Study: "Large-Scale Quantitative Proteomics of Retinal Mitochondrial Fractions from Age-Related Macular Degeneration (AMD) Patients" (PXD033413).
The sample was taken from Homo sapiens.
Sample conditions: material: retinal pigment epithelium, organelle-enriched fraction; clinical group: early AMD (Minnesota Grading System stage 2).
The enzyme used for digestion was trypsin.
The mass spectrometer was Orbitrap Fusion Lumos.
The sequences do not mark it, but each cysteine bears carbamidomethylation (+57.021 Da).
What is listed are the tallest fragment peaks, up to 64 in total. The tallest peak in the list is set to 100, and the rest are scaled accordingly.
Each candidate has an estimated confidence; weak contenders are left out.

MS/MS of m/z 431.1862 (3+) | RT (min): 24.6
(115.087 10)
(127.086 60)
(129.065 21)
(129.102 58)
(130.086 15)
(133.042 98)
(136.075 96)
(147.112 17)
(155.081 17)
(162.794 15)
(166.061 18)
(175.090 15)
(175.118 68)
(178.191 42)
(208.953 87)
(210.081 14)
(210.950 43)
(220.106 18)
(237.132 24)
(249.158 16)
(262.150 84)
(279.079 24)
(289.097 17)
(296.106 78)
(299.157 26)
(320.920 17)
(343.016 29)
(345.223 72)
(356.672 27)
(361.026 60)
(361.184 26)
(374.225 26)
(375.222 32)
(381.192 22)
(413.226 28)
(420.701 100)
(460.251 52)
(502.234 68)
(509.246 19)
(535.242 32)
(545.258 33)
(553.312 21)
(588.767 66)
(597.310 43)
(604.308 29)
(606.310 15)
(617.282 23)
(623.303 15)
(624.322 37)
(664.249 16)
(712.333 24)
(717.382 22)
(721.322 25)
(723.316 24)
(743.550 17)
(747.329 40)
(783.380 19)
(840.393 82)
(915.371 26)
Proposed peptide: GACYGADHDLGR - 99%
Modified residues: only the fixed ones | Molecular formula: C52H78N18O19S | Monoisotopic mass: 1290.5411 Da | Share of listed intensity explained: 38% | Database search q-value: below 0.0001 | From protein: All-trans-retinol 13,14-reductase (RETSAT, Q6NUM9) | Protein positions: 532-543 | Organism: Homo sapiens | Measured neutral mass: 1290.537 Da
Explained peaks: 175.118 -> y1 +R; 345.223 -> y3 +LG; 460.251 -> y4 +D; 597.310 -> y5 +H; 299.157 -> y5²⁺; 712.333 -> y6 +D; 356.672 -> y6²⁺; 783.380 -> y7 +A; 840.393 -> y8 +G; 420.701 -> y8²⁺; 502.234 -> y9²⁺ +Y; 129.065 -> b2 +GA; 289.097 -> b3 +C; 133.042 -> imm C(cam); 136.075 -> imm Y